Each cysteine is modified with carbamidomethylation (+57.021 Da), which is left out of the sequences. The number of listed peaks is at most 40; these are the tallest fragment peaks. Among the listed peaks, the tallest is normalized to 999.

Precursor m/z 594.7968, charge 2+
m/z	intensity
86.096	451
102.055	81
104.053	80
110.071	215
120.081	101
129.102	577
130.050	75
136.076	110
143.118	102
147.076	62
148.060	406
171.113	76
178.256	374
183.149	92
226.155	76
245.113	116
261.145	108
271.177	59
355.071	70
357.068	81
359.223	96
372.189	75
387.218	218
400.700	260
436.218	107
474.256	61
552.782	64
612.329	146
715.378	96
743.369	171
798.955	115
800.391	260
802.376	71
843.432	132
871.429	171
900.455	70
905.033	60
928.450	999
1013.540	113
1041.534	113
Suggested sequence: RMVPAGMGAGLE (confident)
Formula: C49H85N15O15S2; Intensity explained: 67%; Backbone bonds with an ion: 7 of 11; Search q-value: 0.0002; Protein's organism: Homo sapiens; Stretches of unproven order: R1-V3, P4-G6
Matched peaks: 86.10 -> L/I immonium; 102.06 -> E immonium; 104.05 -> M immonium; 130.05 -> y(1)-H2O; 143.12 -> internal-GL-CO; 148.06 -> y(1); 171.11 -> internal-GL; 261.15 -> y(2); 359.22 -> a(3); 372.19 -> b(7)(2+); 387.22 -> b(3); 400.70 -> b(8)(2+); 436.22 -> b(9)(2+); 612.33 -> b(6); 715.38 -> a(7); 743.37 -> b(7); 800.39 -> b(8); 802.38 -> y(9); 843.43 -> a(9); 871.43 -> b(9); 900.46 -> a(10); 928.45 -> b(10); 1013.54 -> a(11); 1041.53 -> b(11)

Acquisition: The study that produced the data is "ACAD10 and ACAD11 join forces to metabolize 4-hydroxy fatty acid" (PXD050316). The material is from Homo sapiens. Sample details: material: cell lysate affinity pull-down; extract: anti-HA pull-down. Proteins were subjected to digestion with Glu-C. The fragmentation method was HCD, and the measurements were made on Orbitrap Fusion Lumos.